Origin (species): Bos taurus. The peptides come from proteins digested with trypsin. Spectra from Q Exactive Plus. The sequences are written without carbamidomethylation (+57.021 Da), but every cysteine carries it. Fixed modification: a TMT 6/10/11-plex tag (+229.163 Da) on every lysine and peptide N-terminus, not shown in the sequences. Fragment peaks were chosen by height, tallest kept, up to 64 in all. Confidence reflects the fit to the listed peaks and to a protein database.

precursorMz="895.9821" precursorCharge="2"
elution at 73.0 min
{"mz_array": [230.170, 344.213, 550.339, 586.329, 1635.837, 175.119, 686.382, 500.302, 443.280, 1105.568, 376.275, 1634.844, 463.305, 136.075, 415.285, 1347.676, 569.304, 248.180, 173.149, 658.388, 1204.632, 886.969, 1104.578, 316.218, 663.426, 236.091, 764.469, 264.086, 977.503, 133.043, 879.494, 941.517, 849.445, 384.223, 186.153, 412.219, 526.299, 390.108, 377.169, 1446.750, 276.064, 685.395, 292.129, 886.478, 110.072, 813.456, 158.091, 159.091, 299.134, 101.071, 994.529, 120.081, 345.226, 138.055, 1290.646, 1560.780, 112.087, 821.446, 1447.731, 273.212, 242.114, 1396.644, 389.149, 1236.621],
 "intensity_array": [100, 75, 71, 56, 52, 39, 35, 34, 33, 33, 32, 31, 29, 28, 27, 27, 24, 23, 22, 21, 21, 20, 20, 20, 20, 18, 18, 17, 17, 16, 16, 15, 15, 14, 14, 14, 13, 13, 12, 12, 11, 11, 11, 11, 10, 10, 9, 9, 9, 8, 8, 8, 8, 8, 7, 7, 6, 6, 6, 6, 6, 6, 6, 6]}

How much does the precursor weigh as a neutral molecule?
1789.950 Da, i.e. (m/z − 1.00728) × 2.

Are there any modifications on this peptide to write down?
The answer is no.

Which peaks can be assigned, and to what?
{"101.071": "immonium Q", "112.087": "immonium R-NH3", "136.075": "immonium Y", "158.091": "y1-NH3", "159.091": "immonium W", "175.119": "y1", "230.170": "tag ion", "242.114": "int PGS", "299.134": "int PGSG", "345.226": "y3", "412.219": "int PGSGL", "569.304": "y6-NH3", "586.329": "y6", "685.395": "y7", "813.456": "y8", "886.969": "precursor-H2O²⁺", "941.517": "y9", "1104.578": "y10", "1290.646": "y11"}

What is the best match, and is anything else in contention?
GVDWYQQVPGSGLR
Match probability: 0.90
Other candidates: none found

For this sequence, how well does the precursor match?
That is an error of +10.2 ppm, since the calculated m/z is 895.9730.

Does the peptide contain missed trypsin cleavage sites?
None were missed.

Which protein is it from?
Ig lamda chain variable region (A0A6B9SDW4), residues 35 to 48.

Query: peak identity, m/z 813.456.
m/z 813.456 is identified as y8, representing the last 8 residues (QVPGSGLR), charge 1+.